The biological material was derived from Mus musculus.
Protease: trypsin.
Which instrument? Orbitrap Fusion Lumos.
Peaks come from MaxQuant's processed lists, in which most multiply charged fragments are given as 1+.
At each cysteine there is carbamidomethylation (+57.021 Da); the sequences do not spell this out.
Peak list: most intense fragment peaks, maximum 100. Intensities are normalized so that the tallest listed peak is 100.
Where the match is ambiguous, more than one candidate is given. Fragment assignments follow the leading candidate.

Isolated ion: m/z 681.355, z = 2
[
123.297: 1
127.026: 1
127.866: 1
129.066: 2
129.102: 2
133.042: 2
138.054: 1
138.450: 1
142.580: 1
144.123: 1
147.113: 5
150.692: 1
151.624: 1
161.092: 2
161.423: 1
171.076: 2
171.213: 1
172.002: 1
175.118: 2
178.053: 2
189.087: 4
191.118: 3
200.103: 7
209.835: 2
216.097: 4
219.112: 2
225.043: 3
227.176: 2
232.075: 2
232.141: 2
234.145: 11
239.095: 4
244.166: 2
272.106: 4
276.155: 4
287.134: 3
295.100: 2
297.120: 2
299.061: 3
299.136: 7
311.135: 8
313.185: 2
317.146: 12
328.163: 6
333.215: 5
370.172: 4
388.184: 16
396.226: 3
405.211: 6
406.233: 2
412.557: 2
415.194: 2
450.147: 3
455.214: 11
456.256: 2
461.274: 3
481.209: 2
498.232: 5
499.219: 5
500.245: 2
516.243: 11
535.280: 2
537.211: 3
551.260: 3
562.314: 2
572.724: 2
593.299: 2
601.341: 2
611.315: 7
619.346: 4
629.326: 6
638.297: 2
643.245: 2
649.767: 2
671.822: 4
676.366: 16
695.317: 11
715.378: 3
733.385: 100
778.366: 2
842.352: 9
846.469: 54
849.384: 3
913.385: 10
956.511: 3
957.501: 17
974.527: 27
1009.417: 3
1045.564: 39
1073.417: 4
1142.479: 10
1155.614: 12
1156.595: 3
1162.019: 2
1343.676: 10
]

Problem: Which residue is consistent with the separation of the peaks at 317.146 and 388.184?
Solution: Measured gap 71.038 versus residue mass 71.037: a match to alanine (A).

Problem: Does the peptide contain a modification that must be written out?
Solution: The answer is no.

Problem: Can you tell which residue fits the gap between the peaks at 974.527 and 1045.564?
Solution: Between the peaks lies a gap of 71.037, matching alanine (A), for which the residue mass is 71.037.

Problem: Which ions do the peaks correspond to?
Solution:
- y1, 175.12
- y5, 733.39
- y6, 846.47
- y7, 974.53
- y8, 1045.56
- b2, 189.09
- b3, 317.15
- b4, 388.18
- b5, 516.24
- b6, 629.33
- y5-18, 715.38
- y7-18, 956.51
- y7-17, 957.50
- y9-18, 1155.61
- y9-17, 1156.60
- b2-18, 171.08
- b3-18, 299.14
- b4-18, 370.17
- b5-18, 498.23
- b5-17, 499.22
- b6-18, 611.32
- a2, 161.09
- internal-QA, 200.10
- internal-QAQ, 328.16

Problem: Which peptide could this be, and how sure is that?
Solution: STQAQLSEWRR - fairly high

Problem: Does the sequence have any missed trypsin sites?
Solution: 1 found, after R10.